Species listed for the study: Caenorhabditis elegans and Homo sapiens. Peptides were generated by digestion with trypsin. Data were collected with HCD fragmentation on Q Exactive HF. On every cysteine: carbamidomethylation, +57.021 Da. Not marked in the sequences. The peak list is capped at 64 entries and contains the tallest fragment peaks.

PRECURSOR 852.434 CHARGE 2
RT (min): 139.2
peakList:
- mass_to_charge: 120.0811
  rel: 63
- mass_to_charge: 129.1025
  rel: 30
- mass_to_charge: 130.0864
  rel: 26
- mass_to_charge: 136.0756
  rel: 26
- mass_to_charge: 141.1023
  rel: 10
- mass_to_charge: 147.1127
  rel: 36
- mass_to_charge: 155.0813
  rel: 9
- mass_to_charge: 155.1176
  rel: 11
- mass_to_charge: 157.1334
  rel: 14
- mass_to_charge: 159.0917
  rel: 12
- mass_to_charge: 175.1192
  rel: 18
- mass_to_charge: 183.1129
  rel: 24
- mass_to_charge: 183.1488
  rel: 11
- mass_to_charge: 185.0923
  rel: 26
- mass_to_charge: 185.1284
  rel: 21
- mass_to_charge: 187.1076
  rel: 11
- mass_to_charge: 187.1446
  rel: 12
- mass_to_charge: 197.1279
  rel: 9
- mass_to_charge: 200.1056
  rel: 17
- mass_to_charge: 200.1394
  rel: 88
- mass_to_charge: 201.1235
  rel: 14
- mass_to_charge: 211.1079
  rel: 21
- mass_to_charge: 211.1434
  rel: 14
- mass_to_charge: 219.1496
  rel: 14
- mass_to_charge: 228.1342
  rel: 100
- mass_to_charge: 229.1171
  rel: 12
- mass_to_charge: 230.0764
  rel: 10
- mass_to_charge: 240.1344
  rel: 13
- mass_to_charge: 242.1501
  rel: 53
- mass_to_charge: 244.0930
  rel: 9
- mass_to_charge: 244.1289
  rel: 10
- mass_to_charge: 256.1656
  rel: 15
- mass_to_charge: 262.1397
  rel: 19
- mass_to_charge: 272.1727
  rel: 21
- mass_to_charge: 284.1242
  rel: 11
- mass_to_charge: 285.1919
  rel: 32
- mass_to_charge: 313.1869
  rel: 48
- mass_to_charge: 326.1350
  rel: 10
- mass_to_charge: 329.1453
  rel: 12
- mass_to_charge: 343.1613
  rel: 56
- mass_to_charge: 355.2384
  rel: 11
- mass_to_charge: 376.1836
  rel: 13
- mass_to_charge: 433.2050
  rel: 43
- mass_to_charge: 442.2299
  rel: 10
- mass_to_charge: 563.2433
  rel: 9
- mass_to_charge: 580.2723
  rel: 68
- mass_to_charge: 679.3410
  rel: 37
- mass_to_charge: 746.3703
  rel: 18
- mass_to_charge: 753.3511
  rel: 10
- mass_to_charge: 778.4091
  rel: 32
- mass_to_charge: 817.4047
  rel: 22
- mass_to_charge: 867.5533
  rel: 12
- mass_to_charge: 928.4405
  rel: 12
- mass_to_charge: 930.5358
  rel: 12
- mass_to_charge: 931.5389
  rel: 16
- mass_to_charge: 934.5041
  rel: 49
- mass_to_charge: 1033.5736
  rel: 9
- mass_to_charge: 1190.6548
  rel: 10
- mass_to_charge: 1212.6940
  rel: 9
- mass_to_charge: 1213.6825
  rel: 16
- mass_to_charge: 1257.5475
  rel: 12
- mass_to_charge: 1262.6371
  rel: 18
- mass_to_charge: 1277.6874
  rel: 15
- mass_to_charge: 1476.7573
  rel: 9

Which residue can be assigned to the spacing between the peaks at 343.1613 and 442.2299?
The spacing comes out at 99.0686. That corresponds to valine (V), residue mass 99.0684.

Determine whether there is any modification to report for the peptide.
Modifications to report: none.

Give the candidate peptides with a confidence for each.
- NLDVDNVGVVVFGNDK: confident

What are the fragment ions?
120.0811 = imm. F, 129.1025 = y1-H2O, 130.0864 = y1-NH3, 147.1127 = y1, 200.1394 = a2, 201.1235 = LD-CO internal, 211.1079 = b2-NH3, 228.1342 = b2, 229.1171 = LD internal, 230.0764 = DN internal, 244.1289 = y2-H2O, 256.1656 = VGV internal, 262.1397 = y2, 326.1350 = b3-NH3, 329.1453 = VDN internal, 343.1613 = b3, 376.1836 = y3, 433.2050 = y4, 442.2299 = b4, 563.2433 = y5-NH3, 580.2723 = y5, 679.3410 = y6, 778.4091 = y7, 934.5041 = y9, 1033.5736 = y10, 1262.6371 = y12